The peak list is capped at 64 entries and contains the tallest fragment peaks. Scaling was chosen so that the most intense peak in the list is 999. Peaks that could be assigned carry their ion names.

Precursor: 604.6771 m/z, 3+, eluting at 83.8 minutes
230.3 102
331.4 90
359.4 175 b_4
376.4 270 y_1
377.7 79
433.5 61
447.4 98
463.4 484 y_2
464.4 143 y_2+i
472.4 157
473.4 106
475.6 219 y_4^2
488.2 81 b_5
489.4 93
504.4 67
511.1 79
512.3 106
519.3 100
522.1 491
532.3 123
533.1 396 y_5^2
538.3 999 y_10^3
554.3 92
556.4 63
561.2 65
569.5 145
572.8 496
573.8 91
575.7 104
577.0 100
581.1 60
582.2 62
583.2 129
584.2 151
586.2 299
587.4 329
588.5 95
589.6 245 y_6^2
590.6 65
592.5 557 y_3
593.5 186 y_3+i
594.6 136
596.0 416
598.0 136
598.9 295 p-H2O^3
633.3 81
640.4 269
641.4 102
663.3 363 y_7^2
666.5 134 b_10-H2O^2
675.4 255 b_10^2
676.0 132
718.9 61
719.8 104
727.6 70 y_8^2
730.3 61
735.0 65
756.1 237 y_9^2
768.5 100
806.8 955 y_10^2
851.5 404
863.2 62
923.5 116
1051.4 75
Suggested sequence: TVTGEFIDK[+229.1629]ESK[+229.1629] [almost certain, 99%]
Molecular formula: C75[13C]8H136N16[15N]2O26
Error: +0.7 ppm
Matched intensity: 49%
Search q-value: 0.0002
Protein match: Immunoglobulin superfamily member 3 (Igsf3, Q6ZQA6)
Protein positions: 384-395
Order not fixed by the main ion series: T1-V2

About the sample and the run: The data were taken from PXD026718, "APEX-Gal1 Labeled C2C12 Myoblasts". The material is from Mus musculus. enzyme=trypsin. Spectra from Orbitrap Fusion, fragmentation method CID. Low-resolution MS/MS; allow 0.5 m/z on fragment masses.